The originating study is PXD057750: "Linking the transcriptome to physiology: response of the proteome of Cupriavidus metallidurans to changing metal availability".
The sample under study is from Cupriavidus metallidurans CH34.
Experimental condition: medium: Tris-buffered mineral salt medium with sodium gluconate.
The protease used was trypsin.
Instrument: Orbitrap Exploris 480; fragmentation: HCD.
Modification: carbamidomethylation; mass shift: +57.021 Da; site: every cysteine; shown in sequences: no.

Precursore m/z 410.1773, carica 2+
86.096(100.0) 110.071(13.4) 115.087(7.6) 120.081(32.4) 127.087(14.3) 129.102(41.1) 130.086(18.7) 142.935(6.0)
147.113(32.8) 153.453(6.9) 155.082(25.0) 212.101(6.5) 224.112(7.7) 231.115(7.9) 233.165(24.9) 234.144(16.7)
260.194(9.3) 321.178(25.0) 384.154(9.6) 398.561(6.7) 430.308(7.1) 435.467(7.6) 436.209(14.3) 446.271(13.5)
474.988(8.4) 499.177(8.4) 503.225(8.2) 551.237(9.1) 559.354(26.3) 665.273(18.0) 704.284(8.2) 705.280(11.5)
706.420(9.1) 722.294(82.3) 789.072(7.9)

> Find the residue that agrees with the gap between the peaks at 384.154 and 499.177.
The two peaks differ by 115.023; this matches aspartate (D), residue mass 115.027.

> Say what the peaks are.
y1 +K 147.11 | y2 +S 234.14 | y3 +S 321.18 | y4 +D 436.21 | y5 +D 551.24 | y6 +N 665.27 | y7 +G 722.29 | b2 +PG 155.08 | b4 +ND 384.15 | b5 +D 499.18 | y1-H2O 129.10 | y1-NH3 130.09 | y7-H2O 704.28 | y7-NH3 705.28 | a2 127.09

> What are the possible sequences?
PGNDDSSK (0.99)

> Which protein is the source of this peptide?
Small ribosomal subunit protein uS2 (rpsB, Q1LNF8), residues 200 to 207.

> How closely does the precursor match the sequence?
Calculated m/z 410.1776 implies an error of -0.7 ppm.